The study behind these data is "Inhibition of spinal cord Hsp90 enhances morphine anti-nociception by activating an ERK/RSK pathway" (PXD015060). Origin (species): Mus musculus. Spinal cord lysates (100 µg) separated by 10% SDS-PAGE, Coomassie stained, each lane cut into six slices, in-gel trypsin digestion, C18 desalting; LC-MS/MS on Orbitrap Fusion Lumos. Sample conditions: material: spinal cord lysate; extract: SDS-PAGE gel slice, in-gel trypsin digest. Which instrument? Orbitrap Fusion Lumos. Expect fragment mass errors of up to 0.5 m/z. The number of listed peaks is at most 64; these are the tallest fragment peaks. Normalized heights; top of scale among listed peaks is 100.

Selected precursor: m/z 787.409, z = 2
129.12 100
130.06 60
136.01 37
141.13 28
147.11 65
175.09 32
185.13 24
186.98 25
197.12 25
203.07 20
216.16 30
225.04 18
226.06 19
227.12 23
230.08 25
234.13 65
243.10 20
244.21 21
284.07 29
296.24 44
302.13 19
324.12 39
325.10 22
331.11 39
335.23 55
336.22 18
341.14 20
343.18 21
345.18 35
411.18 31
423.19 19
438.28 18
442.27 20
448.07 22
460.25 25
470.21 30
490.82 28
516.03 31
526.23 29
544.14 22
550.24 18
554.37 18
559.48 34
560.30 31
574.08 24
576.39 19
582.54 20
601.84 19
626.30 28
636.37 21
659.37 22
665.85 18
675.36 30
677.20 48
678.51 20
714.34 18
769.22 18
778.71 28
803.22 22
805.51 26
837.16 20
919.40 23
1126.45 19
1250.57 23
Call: [-17.0265]-QLVSDENKTQLTSK
Match confidence: near certain
Modifications: ammonia loss on the N-terminus | Matched intensity: 42% | Backbone bonds with an ion: 12 of 13 | Source protein: Large ribosomal subunit protein uL3m (Mrpl3, Q99N95) | Protein's organism: Mus musculus | Neutral mass: 1572.803 Da | Residues the ladder does not order: Q1-L2
Matched peaks: 129.12 = y1-18, 147.11 = y1, 197.12 = a2, 225.04 = b2, 234.13 = y2, 296.24 = a3, 324.12 = b3, 335.23 = y3, 411.18 = b4, 460.25 = y8^2, 526.23 = b5, 576.39 = y5, 582.54 = y10^2, 659.37 = y6-18, 675.36 = y12^2, 677.20 = y6, 714.34 = b13^2, 769.22 = b7, 805.51 = y7, 919.40 = y8, 1126.45 = b10, 1250.57 = y11